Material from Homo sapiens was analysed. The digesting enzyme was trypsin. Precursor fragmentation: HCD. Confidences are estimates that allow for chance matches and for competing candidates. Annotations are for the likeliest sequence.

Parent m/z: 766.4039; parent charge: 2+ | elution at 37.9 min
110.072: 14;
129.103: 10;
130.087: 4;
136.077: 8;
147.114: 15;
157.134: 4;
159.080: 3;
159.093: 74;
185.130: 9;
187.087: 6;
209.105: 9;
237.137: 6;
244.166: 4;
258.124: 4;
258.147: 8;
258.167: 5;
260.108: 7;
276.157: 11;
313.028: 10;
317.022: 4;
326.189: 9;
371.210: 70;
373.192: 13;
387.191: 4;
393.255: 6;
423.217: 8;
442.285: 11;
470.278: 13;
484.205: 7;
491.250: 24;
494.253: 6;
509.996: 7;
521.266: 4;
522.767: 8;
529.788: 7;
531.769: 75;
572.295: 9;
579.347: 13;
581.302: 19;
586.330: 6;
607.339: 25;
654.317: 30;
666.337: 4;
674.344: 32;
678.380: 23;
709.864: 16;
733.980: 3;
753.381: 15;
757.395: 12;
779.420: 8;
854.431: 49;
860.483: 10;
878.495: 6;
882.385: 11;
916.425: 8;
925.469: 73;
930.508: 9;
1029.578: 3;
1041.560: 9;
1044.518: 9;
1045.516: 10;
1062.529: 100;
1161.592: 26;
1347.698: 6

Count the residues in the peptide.
13 residues.

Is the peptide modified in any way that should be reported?
None.

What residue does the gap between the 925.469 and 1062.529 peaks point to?
Observed difference: 137.060. Matching residue: histidine (H). Residue mass: 137.059.

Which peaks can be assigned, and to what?
147.11 y1+ +K, 276.16 y2+ +E, 491.25 y4+ +SQ, 654.32 y5+ +Y, 753.38 y6+ +V, 854.43 y7+ +T, 925.47 y8+ +A, 1062.53 y9+ +H, 531.77 y9++, 1161.59 y10+ +V, 581.30 y10++, 674.34 y11++ +W, 709.86 y12++ +A, 185.13 b2+ +LA, 371.21 b3+ +W, 470.28 b4+ +V, 607.34 b5+ +H, 678.38 b6+ +A, 779.42 b7+ +T, 878.50 b8+ +V, 1041.56 b9+ +Y, 129.10 y1-H2O+, 130.09 y1-NH3+, 258.15 y2-H2O+, 387.19 y3-NH3+, 1044.52 y9-H2O+, 522.77 y9-H2O++, 572.30 y10-H2O++, 860.48 b8-H2O+, 157.13 a2+, 442.29 a4+, 579.35 a5+, 757.40 prec-H2O++, 209.11 internal HA, 237.14 internal VH, 258.12 internal AW, 423.22 internal WVH, 494.25 internal AWVH, 110.07 H immonium, 136.08 Y immonium, 159.09 W immonium, 1045.52 y9-H2O+ isotope

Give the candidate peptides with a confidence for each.
LAWVHATVYSQEK
Chance of being right: 0.99